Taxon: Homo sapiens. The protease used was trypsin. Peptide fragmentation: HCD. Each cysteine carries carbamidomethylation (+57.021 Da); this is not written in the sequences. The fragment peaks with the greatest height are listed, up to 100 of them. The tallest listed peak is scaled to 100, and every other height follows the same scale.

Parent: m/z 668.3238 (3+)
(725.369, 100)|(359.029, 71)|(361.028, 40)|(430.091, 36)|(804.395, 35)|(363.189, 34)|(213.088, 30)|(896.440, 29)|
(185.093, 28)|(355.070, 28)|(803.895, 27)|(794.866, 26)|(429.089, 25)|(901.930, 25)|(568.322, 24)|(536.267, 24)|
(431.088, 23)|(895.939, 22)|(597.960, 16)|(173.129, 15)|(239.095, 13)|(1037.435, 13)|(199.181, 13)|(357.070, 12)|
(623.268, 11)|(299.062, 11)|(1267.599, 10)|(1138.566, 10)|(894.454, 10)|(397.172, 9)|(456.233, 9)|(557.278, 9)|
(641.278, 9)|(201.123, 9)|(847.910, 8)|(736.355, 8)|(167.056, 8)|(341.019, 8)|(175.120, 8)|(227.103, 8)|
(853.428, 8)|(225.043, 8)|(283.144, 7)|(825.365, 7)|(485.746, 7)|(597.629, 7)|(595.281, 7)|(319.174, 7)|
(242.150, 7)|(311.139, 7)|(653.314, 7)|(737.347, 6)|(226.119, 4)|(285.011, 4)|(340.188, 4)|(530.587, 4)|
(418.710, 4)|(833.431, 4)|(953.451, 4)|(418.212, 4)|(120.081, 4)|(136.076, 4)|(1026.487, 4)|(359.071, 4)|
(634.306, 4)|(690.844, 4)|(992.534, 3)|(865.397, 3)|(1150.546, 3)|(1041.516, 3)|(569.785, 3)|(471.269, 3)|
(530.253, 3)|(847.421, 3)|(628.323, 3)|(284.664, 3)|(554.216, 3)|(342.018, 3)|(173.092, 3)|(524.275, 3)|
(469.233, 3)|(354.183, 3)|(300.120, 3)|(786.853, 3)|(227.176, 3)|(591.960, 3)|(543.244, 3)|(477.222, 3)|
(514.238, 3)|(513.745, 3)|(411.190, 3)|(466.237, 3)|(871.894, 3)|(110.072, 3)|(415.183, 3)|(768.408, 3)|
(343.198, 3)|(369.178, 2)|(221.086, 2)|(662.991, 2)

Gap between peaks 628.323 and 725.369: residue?
Subtraction gives 97.046, which matches the residue mass of proline (P) (97.053).

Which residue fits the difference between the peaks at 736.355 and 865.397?
For a gap of 129.042, the match is glutamate (E), with residue mass 129.043.

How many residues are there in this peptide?
The peptide is 19 residues long.

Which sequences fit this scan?
PDPSPEIEGDLQPATHGSR
ID confidence: high
Competing matches: none

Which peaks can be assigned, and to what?
| m/z | ion |
|---|---|
| 725.369 | y(7) |
| 804.395 | y(15)++ M+1 |
| 363.189 | y(7)++ |
| 213.088 | b(2) |
| 896.440 | y(17)++ M+1 |
| 185.093 | a(2) |
| 803.895 | y(15)++ |
| 895.939 | y(17)++ |
| 1037.435 | b(10) |
| 623.268 | b(6) |
| 1267.599 | y(12) |
| 1138.566 | y(11) |
| 397.172 | b(4) |
| 456.233 | y(4) |
| 557.278 | y(5) |
| 641.278 | int(PEIEGD) |
| 736.355 | b(7) |
| 175.120 | y(1) |
| 853.428 | y(8) |
| 597.629 | y(17)+++ |
| 319.174 | y(3) |
| 653.314 | int(PSPEIE) |
| 340.188 | int(PEI) |
| 418.710 | y(8)-NH3++ |
| 953.451 | y(18)++ |
| 418.212 | y(8)-H2O++ |
| 634.306 | y(12)++ |
| 690.844 | y(13)++ |
| 865.397 | b(8) |
| 569.785 | y(11)++ |
| 847.421 | y(16)++ |
| 628.323 | y(6) |
| 524.275 | int(PSPEI) |
| 469.233 | int(PEIE) |
| 354.183 | y(7)-H2O++ |
| 300.120 | int(DPS) |
| 411.190 | int(PSPE) |
| 110.072 | immonium H |
| 415.183 | int(IEGD) |
| 369.178 | a(4) |